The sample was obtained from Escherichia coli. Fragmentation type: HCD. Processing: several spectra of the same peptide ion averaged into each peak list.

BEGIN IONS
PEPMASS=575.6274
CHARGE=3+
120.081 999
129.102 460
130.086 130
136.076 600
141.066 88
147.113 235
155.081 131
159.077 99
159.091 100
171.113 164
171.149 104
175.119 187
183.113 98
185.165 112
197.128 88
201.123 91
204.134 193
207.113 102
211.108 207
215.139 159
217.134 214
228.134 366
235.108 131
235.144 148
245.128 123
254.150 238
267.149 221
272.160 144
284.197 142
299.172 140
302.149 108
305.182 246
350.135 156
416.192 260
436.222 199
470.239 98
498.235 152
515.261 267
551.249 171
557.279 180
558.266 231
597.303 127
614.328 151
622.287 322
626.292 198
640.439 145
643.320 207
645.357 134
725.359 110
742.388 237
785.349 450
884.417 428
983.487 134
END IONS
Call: VQPFGNVVVYADMTGK [very high]
PTMs: none
Calculated monoisotopic mass: 1723.8603 Da
Intensity explained: 69%
Protein match: Protein UshA (ushA, P07024)
Residues: 426-441
Organism: Escherichia coli
Stretches of unproven order: V1-Q2, P3-N6
Annotated peaks: {"120.081": "imm. F", "136.076": "imm. Y", "129.102": "y1-H2O", "785.349": "y7", "884.417": "y8", "228.134": "b2", "622.287": "y6", "515.261": "internal PFGNV", "416.192": "internal PFGN", "305.182": "y3", "742.388": "b7", "147.113": "y1", "217.134": "internal PF-CO", "643.320": "b6", "211.108": "b2-NH3", "436.222": "y4", "626.292": "b6-NH3", "204.134": "y2", "551.249": "y5", "350.135": "internal YAD", "614.328": "internal PFGNVV", "983.487": "y9", "235.108": "internal YA", "130.086": "y1-NH3", "245.128": "internal PF", "725.359": "b7-NH3", "302.149": "internal PFG", "207.113": "internal YA-CO", "159.077": "internal TG", "141.066": "internal TG-H2O"}